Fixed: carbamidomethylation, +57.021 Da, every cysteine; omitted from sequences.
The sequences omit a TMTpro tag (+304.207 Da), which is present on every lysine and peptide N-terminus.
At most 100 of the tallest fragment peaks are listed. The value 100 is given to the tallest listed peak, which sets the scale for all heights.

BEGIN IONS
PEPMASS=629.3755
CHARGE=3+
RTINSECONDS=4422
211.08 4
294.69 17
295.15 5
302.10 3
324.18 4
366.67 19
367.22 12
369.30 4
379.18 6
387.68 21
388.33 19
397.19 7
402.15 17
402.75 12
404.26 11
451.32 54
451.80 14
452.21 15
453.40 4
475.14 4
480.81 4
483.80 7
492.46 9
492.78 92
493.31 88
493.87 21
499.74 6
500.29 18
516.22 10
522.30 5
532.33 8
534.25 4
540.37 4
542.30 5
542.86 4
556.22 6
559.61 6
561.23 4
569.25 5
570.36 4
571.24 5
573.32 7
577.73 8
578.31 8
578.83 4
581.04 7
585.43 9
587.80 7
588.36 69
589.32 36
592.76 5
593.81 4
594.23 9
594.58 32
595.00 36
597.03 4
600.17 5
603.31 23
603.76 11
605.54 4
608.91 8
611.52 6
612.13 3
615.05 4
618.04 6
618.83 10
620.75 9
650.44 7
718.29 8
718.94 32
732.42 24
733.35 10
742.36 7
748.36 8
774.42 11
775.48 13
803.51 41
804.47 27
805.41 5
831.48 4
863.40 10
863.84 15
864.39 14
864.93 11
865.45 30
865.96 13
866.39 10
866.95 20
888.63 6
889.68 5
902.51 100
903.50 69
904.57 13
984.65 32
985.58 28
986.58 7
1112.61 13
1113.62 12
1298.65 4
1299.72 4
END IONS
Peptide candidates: {"VAGAEAVPLWHK": "almost certain"}
Formula: C76[13C]14H142N18[15N]4O21; Error: -1.3 ppm; Explained intensity: 45%; Bond coverage: 10 of 11; Protein match: Phosphoribosylformylglycinamidine synthase subunit PurQ (purQ, A0A291QBR7); Location: 25-36; Organism: Streptomyces formicae; Order not fixed by the main ion series: A2-G3
Matched peaks:
m/z 294.69: y2^2
m/z 402.15: b6^2
m/z 404.26: b1
m/z 451.32: y1
m/z 451.80: b7^2
m/z 492.78: y5^2
m/z 500.29: b8^2
m/z 532.33: b3
m/z 542.30: y6^2
m/z 585.43: b4-H2O
m/z 588.36: y2
m/z 603.31: b4
m/z 718.29: b11^2
m/z 732.42: b5
m/z 733.35: b5 13C
m/z 774.42: y3
m/z 803.51: b6
m/z 804.47: b6 13C
m/z 902.51: b7
m/z 903.50: b7 13C
m/z 984.65: y5
m/z 1112.61: b9
m/z 1298.65: b10

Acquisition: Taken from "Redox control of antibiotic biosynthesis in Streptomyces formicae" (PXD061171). The analysed material came from Streptomyces formicae. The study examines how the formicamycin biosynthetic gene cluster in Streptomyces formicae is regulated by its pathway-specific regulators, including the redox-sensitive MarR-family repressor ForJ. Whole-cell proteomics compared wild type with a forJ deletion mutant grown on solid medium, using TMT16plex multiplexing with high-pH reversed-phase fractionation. Sample conditions: material: whole-cell biomass; medium: SFM agar; time: 5 days growth. Peptides were produced with trypsin as the protease. Spectra from Orbitrap Eclipse, fragmentation method CID. Fragments were measured at unit resolution, so match them within 0.5 m/z.